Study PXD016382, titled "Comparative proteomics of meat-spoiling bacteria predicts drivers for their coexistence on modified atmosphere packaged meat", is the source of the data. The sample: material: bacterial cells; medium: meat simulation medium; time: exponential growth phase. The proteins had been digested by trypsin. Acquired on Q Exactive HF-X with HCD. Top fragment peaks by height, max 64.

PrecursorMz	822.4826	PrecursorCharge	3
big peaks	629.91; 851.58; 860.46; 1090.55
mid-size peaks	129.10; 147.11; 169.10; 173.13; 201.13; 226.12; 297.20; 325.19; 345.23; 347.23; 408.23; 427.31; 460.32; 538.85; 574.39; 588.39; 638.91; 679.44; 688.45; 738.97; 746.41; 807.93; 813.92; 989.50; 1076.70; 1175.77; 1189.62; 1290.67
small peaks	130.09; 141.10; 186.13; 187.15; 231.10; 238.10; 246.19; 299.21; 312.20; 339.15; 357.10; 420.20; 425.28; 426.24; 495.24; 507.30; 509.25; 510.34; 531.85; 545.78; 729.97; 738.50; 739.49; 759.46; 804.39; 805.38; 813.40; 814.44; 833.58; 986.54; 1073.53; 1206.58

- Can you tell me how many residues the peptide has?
  Residues: 24.

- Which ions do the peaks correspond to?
  y1 +K at 147.11; y2 +V at 246.19; y3 +T at 347.23; y4 +I at 460.32; y7 +GND at 746.41; y8 +N at 860.46; y9 +E at 989.50; y10 +T at 1090.55; y10 2+ at 545.78; y11 +V at 1189.62; y12 +T at 1290.67; y16 2+ at 807.93; b3 +IGK at 299.21; b4 +K at 427.31; b7 +PIT at 738.50; b8 +I at 851.58; b10 2+ +PA at 510.34; b11 +G at 1076.70; b11 2+ at 538.85; b12 +V at 1175.77; b12 2+ at 588.39; b13 2+ +T at 638.91; b14 2+ +V at 688.45; b15 2+ +T at 738.97; y1-H2O at 129.10; y1-NH3 at 130.09; y10-NH3 at 1073.53; b3-H2O 2+ at 141.10; b8-H2O at 833.58; b13-H2O 2+ at 629.91; b14-H2O 2+ at 679.44; b15-H2O 2+ at 729.97; PA internal at 169.10; VT-CO internal at 173.13; GK internal at 186.13; VT internal at 201.13; PAG internal at 226.12; TE internal at 231.10; PIT internal at 312.20; PAGV internal at 325.19; PITI internal at 425.28; PAGVT internal at 426.24

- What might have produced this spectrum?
  IGKKPITIPAGVTVTENGNDITVK
Probability: 0.99
Other possibilities: none close

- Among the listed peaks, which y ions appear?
  y1, y2, y3, y4, y7, y8, y9, y10, y11, y12 and y16.

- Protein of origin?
  Large ribosomal subunit protein uL6 (rplF, A0A2R7ZUG4, Carnobacterium divergens), residues 4 to 27.

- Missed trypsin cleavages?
  Yes, 1: after K3.

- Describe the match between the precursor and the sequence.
  Calculated m/z: 822.4706; error: +14.5 ppm.